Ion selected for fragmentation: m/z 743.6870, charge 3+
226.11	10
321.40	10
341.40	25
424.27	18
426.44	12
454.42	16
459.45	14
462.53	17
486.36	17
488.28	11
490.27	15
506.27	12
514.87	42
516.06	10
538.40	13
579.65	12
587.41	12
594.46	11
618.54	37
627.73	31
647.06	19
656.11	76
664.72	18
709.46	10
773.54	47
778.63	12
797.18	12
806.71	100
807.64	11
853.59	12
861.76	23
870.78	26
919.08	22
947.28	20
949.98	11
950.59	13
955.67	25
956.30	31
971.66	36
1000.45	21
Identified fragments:
* 459.45 = y5
* 587.41 = y6
* 773.54 = y8
* 971.66 = y10
* 486.36 = y10^2+
* 514.87 = y11^2+
* 627.73 = y13^2+
* 656.11 = y14^2+
* 806.71 = y17^2+
* 870.78 = y18^2+
* 955.67 = y20^2+
* 490.27 = b5
* 618.54 = b6
* 949.98 = b20^2+
Suggested sequence: GYVGLQGDEGPQGPTGEQGAVGR [90%]
PTMs: none
Calculated monoisotopic mass: 2228.0458 Da
Intensity explained: 55%
Cleavages seen: 11 of 22
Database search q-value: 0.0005
Measured neutral mass: 2228.039 Da

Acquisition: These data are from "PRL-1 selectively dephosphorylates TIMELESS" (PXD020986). Sample from Drosophila melanogaster. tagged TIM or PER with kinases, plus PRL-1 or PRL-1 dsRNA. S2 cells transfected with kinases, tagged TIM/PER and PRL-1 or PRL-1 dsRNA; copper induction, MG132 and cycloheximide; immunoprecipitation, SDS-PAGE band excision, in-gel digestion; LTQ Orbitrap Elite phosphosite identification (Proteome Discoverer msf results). Sample conditions: strain: S2; material: cells, immunoprecipitated gel band. Peptides were generated by digestion with trypsin. Tandem mass spectra were obtained on LTQ Orbitrap Elite by means of CID fragmentation. Fragments were measured at unit resolution, so match them within 0.5 m/z.